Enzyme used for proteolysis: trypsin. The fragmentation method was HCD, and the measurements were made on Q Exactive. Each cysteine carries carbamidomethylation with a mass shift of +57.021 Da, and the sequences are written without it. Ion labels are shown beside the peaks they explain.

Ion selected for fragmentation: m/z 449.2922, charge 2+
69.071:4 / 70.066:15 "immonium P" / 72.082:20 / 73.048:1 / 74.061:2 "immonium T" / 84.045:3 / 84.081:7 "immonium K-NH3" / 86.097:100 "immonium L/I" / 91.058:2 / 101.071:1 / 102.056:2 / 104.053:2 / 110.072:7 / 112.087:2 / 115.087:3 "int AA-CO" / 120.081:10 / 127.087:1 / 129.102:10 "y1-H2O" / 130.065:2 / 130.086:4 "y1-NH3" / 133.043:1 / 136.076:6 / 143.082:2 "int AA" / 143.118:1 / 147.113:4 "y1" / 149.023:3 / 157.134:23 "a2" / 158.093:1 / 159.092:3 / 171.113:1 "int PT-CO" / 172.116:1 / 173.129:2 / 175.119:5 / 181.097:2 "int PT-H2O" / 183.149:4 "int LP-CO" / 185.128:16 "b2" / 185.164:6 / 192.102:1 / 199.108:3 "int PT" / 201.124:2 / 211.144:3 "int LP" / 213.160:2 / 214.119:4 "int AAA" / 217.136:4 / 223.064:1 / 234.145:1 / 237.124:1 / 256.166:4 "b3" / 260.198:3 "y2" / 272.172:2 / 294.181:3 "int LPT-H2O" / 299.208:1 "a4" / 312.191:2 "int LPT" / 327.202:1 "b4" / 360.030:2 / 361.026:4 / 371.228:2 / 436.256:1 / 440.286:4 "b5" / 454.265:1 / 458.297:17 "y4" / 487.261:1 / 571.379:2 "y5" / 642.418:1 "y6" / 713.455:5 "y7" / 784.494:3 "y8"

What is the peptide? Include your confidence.
1. IAAALPTIK: 99%

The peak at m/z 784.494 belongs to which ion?
Peak m/z 784.494 -> y8: the last 8 residues (AAALPTIK), charge 1+.

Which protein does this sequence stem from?
Phosphoglycerate kinase (RRG08_041089, A0AAE0Y4H2), residues 55 to 63.